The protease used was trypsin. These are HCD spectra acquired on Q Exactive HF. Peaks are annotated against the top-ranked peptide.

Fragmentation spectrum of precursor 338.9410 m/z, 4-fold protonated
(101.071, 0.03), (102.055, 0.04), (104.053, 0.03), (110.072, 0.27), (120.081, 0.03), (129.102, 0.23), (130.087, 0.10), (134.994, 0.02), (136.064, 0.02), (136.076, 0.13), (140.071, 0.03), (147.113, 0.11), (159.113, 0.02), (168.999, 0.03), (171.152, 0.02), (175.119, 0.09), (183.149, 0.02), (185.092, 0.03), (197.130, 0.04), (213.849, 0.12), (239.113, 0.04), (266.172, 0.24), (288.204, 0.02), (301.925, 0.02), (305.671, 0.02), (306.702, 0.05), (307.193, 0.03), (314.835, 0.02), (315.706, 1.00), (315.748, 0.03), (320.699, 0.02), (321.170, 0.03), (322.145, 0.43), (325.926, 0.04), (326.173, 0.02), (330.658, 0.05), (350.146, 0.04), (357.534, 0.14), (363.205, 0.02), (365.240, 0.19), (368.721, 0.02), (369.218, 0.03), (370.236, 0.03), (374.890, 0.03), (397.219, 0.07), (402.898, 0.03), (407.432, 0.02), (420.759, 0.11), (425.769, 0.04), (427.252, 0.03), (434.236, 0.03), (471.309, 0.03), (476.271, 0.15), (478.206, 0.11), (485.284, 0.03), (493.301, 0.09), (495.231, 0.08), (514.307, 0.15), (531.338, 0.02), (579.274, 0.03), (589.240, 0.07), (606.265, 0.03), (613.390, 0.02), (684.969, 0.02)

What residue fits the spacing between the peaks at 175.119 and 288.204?
Delta = 113.085; match: leucine or isoleucine (L/I) (residue mass 113.084).

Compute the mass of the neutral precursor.
In daltons, 1351.735, from (m/z − 1.00728) × 4.

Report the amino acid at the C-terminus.
Residue: arginine (R).

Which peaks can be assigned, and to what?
{"y1 +R": 175.119, "y2 +I": 288.204, "y4 +SR": 531.338, "y4^2+": 266.172, "y5^2+ +V": 315.706, "y6^2+ +V": 365.240, "y8^2+ +QQ": 493.301, "y9^3+ +H": 374.890, "y4-17": 514.307, "y5-18^2+": 306.702, "y5-17^2+": 307.193, "y7-17^2+": 420.759, "b3-18": 350.146, "b4-18": 478.206, "b5-18": 606.265, "a1": 102.055, "int TH": 239.113, "int THQQ": 495.231, "imm Q": 101.071, "imm H": 110.072}

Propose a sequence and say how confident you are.
ETHQQVVSRIR, 99%